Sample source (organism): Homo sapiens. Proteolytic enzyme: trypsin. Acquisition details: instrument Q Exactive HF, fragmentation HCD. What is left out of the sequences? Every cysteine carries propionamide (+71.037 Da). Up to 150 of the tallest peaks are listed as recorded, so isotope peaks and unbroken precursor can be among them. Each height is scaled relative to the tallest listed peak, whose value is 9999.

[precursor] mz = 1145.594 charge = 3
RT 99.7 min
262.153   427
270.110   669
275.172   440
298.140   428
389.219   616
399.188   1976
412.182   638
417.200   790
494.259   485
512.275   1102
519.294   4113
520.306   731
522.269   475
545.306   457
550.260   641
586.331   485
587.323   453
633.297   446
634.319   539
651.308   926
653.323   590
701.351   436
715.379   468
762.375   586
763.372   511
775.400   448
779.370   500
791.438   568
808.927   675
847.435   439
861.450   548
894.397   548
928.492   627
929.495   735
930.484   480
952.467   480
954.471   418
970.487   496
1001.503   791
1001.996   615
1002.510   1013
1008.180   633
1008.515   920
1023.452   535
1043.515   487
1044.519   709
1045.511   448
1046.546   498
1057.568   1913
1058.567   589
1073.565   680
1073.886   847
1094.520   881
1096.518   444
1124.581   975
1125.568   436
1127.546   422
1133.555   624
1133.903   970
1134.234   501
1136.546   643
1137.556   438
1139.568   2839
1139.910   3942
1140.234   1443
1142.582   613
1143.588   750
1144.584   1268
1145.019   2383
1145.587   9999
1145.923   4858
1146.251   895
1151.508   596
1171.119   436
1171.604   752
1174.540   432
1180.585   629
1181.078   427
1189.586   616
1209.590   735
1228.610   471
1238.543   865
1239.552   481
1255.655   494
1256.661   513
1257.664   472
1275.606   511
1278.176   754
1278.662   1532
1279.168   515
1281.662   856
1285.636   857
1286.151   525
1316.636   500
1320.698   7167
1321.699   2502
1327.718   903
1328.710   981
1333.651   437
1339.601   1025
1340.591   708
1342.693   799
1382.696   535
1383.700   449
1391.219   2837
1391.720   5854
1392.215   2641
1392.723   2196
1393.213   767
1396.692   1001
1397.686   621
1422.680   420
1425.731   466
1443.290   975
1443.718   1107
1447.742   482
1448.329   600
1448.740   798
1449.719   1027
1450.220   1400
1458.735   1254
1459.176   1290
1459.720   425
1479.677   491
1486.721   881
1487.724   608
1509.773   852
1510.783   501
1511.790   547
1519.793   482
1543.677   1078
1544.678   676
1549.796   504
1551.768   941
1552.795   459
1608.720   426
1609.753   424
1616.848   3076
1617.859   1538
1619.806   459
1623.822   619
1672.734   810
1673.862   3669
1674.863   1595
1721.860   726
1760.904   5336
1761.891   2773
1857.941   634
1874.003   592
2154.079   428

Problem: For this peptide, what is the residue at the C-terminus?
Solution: Lysine [K].

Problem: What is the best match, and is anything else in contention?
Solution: ESPVHTTINDGLSSLFNIIDHSPVVQDPFQK
Reliability: 90%

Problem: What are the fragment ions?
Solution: 275.17 (y2), 519.29 (y4), 522.27 (a5), 550.26 (b5), 633.30 (b6-18), 634.32 (y5), 651.31 (b6), 762.38 (y6), 763.37 (y6 iso1), 847.44 (b8-18), 861.45 (y7), 954.47 (b18-18(2+)), 1057.57 (y9), 1058.57 (y9 iso1), 1094.52 (b10), 1139.57 (parent-18(3+)), 1139.91 (parent-18(3+) iso1), 1142.58 (y20(2+)), 1145.59 (parent(3+)), 1145.92 (parent(3+) iso1), 1146.25 (parent(3+) iso2), 1171.12 (y21(2+)), 1180.59 (b22-18(2+)), 1181.08 (b22-18(2+) iso1), 1189.59 (b22(2+)), 1228.61 (y22(2+)), 1278.66 (b24-18(2+)), 1279.17 (b24-18(2+) iso1), 1281.66 (y11), 1285.64 (y23(2+)), 1333.65 (b13-18), 1396.69 (y12), 1397.69 (y12 iso1), 1449.72 (b27-18(2+)), 1450.22 (b27-18(2+) iso1), 1458.74 (b27(2+)), 1509.77 (y13), 1510.78 (y13 iso1), 1511.79 (y27(2+)), 1551.77 (b15), 1552.80 (y28-17(2+)), 2154.08 (b20)

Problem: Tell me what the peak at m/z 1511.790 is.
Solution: m/z 1511.790 represents y27(2+), namely the last 27 residues (HTTINDGLSSLFNIIDHSPVVQDPFQK), charge 2+.

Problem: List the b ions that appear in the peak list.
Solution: b5, b6, b10, b15, b20, b22 and b27.

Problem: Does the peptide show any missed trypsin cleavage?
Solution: There are none.

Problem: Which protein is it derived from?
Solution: Microtubule cross-linking factor 1 (MTCL1, Q9Y4B5), residues 1751 to 1781.